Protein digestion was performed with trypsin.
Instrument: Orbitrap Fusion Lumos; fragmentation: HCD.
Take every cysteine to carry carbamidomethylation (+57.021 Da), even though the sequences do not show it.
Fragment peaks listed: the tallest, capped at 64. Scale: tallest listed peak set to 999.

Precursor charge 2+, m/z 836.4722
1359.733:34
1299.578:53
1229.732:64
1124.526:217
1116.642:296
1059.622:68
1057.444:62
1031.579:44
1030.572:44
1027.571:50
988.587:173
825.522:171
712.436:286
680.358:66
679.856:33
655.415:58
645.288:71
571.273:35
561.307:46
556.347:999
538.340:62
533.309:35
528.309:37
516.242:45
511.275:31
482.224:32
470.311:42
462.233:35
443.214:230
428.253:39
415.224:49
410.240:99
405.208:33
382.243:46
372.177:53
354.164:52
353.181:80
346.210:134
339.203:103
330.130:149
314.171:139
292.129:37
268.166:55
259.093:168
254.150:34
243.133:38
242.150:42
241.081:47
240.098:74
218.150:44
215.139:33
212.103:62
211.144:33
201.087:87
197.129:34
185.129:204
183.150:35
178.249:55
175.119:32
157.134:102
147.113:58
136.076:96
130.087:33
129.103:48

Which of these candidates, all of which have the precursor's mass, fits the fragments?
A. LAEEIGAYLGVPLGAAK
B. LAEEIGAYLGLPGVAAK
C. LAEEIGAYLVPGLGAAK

Best fit: A
Count of matched b and y ions: 14 for A, 12 for B and 12 for C.

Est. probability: 99%
Fragment ions: 129.10: y(1)-H2O, 130.09: y(1)-NH3, 136.08: immonium Y, 147.11: y(1), 157.13: a(2), 183.15: int(PL-CO), 185.13: b(2), 197.13: int(VP), 201.09: int(AE), 211.14: int(PL), 215.14: int(EI-CO), 218.15: y(2), 241.08: int(EE-H2O), 242.15: int(IGA), 243.13: int(EI), 254.15: int(GVP), 259.09: int(EE), 268.17: int(PLG), 292.13: int(GAY), 314.17: b(3), 330.13: int(AEE), 339.20: int(PLGA), 346.21: y(4), 354.16: int(EEI-H2O), 372.18: int(EEI), 410.24: int(PLGAA), 443.21: b(4), 556.35: y(6), 655.42: y(7), 712.44: y(8), 825.52: y(9), 988.59: y(10), 1059.62: y(11), 1116.64: y(12), 1229.73: y(13)